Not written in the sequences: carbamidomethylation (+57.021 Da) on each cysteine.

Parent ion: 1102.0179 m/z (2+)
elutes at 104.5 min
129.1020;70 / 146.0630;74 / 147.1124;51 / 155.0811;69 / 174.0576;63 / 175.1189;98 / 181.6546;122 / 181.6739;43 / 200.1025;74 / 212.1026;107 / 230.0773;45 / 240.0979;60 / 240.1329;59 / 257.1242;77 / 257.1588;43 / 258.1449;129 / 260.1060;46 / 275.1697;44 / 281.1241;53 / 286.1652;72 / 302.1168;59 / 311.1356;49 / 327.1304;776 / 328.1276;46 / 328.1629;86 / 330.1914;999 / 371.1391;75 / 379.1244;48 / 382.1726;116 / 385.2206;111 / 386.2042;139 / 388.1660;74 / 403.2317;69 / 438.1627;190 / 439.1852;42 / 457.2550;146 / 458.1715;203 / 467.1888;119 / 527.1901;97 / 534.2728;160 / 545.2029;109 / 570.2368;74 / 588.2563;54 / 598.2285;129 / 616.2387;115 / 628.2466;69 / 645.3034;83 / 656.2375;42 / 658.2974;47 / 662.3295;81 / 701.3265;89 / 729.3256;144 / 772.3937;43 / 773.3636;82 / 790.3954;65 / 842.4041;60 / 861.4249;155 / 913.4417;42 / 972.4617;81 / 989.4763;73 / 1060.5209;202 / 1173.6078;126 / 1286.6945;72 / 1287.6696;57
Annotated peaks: 327.1304: PGGD internal, 458.1715: PGGDM internal, 1060.5209: y9, 534.2728: y4, 861.4249: y7, 386.2042: y3-NH3, 258.1449: y2-NH3, 1173.6078: y10, 385.2206: y3-H2O, 545.2029: PGGDMS internal, 212.1026: PGG internal, 328.1629: QAQ internal, 645.3034: y5-NH3, 773.3636: y6-NH3, 662.3295: y5, 972.4617: y8-NH3, 388.1660: QQM internal, 146.0630: a1, 989.4763: y8, 1286.6945: y11, 129.1020: y1-H2O, 403.2317: y3, 628.2466: b6, 790.3954: y6, 174.0576: b1, 302.1168: b2, 147.1124: y1, 230.0773: GGD internal, 275.1697: y2, 257.1588: y2-H2O
Leading candidate: (+42.01)-MQPGGDMSALLAQAQQMQQK
Confidence: 99%
Mods: acetylation on the N-terminus | Calculated monoisotopic mass: 2202.0231 Da | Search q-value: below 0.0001 | Source protein: Nucleoid-associated protein Rv3716c (Rv3716c, P9WNR9) | Residues: 1-20 | Organism: Mycobacterium tuberculosis | Neutral mass: 2202.021 Da

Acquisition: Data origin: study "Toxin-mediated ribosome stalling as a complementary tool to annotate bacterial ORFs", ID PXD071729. The sample material stems from Mycobacterium tuberculosis H37Rv. The proteins were cleaved with trypsin. Instrument used: Orbitrap Eclipse.